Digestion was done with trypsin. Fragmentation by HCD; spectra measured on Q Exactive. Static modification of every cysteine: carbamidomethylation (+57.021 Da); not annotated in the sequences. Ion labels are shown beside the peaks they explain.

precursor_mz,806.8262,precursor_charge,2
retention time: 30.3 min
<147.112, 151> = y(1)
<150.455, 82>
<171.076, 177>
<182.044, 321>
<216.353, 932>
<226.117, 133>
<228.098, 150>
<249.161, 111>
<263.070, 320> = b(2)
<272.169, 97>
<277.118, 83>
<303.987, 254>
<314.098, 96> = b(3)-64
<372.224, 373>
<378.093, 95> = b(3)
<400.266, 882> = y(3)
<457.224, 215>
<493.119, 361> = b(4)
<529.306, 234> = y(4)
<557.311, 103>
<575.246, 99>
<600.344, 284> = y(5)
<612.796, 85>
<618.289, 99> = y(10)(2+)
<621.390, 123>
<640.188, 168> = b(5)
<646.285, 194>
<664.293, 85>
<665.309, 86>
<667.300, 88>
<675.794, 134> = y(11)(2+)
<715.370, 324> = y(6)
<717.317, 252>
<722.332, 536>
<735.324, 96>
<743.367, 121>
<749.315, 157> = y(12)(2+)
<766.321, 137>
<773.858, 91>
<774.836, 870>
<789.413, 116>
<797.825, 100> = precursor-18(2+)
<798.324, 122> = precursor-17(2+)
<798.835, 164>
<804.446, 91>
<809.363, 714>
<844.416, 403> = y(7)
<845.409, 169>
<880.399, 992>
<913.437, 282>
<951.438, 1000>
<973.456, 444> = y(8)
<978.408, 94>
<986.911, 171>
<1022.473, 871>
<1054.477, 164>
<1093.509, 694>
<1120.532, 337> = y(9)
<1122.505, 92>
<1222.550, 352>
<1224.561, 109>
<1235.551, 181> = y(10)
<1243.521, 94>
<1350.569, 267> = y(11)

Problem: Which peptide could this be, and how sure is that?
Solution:
* DM(ox)DDFEEDAEPRK, 0.99

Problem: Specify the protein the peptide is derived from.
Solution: 45 kDa calcium-binding protein (SDF4, Q3ZBZ1), residues 79 to 91.